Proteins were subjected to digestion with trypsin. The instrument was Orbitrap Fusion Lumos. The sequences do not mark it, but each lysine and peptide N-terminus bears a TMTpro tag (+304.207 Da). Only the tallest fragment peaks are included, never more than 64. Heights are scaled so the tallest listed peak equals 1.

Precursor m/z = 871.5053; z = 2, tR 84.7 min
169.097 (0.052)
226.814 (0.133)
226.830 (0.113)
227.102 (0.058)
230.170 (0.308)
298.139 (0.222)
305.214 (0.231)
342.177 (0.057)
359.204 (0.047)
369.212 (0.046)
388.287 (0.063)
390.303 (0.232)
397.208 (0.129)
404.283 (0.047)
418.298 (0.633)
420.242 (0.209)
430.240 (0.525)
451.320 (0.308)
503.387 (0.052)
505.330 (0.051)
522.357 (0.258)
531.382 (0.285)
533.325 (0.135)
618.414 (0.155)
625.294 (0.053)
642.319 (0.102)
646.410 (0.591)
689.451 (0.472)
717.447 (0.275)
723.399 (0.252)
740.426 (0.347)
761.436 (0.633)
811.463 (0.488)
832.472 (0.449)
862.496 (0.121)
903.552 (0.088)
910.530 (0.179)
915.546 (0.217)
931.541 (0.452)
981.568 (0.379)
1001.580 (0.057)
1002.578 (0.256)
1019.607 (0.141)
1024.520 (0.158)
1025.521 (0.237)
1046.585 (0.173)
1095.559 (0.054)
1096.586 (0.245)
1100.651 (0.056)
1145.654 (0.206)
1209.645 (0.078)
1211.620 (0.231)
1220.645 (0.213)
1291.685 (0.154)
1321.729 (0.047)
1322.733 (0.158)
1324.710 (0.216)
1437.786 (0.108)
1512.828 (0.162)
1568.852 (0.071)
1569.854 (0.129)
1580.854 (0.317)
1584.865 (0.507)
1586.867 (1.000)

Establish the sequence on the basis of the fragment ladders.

Precursor m/z = 871.5053, charge = 2+, neutral mass = 1740.996 Da.

The y ladder begins at 19.018 (water plus a proton) and is read from the C-terminus:
y1 451.320: +432.302 = K(+304.21)
y2 522.357: +71.037 = A
y 740.426: +218.069 = perhaps A + M(+15.99), or M + S (order unknown)
y 811.463: +71.037 = A
y 910.530: +99.067 = V
y 981.568: +71.038 = A
y 1096.586: +115.018 = D
y 1211.620: +115.034 = D
y 1324.710: +113.090 = L/I
From the final y ion to the whole peptide (MH+): 417.29 = L/I with the terminal +304.21

The b series goes from the N-terminus, and its starting value is a proton (1.007):
b1 418.298: +417.291 = L/I with the terminal +304.21
b2 531.382: +113.084 = L/I
b3 646.410: +115.028 = D
b4 761.436: +115.026 = D
b5 832.472: +71.036 = A
b6 931.541: +99.069 = V
b7 1002.578: +71.037 = A
b 1220.645: +218.067 = perhaps A + M(+15.99), or M + S (order unknown)
b 1291.685: +71.040 = A
The last b ion falls 432.31 short of MH+ minus water, which corresponds to K(+304.21)

Putting the steps together: LLDDAVA<218.067>AK. This is not a full sequence. Leu and Ile weigh the same, so both are written L.

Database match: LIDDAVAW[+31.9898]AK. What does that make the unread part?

218.067 = W[+31.9898] (calculated 218.069)
The peptide's calculated mass is 1740.991 Da.

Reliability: high, 90%
Fragment matches:
mz,ion
418.30,b1
761.44,b4
646.41,b3
811.46,y4
931.54,b6
832.47,b5
981.57,y6
740.43,y3
451.32,y1
531.38,b2
522.36,y2
1002.58,b7
723.40,y3-NH3
1096.59,y7
390.30,a1
305.21,cleaved tag
1211.62,y8
1324.71,y9
1220.65,b8
910.53,y5
618.41,a3
1291.69,b9
862.50,parent-H2O^2
903.55,a6
503.39,a2
505.33,y2-NH3